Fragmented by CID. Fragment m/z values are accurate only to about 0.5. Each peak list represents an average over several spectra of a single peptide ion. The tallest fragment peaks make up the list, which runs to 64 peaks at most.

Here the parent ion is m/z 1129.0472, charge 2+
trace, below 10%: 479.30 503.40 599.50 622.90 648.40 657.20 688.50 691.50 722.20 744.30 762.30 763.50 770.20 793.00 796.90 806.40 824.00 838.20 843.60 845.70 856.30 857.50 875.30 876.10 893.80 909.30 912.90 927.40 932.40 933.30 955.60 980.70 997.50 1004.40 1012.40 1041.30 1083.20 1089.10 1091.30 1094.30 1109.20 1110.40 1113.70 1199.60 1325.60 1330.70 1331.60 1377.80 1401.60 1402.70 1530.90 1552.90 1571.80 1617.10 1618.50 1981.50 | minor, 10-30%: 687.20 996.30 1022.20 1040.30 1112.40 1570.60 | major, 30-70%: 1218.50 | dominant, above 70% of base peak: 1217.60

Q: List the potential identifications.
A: FSLYESEAISPTSGTPSNLEK
Match confidence: confident
Next best: none in contention

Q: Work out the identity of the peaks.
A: 503.40 y4+ | 687.20 y6+ +PS | 932.40 y9+ +SGT | 1217.60 y12+ +SPT | 1330.70 y13+ +I | 1401.60 y14+ +A | 1530.90 y15+ +E | 955.60 y18++ +YES | 856.30 b7+ | 927.40 b8+ +A | 1040.30 b9+ +I | 1325.60 b12+ +SPT | 1570.60 b15+ +SGT | 770.20 y7-H2O+ | 1112.40 y11-H2O+ | 1199.60 y12-H2O+ | 838.20 b7-H2O+ | 909.30 b8-H2O+ | 1022.20 b9-H2O+ | 1012.40 a9+ | 933.30 y9+ M+1 | 1041.30 b9+ M+1 | 1218.50 y12+ M+1 | 1331.60 y13+ M+1 | 1402.70 y14+ M+1

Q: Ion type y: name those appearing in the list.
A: y4, y6, y9, y12, y13, y14, y15 and y18.

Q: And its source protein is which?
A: Protein sgm1 (sgm1, Q9Y7Y1), residues 411 to 431.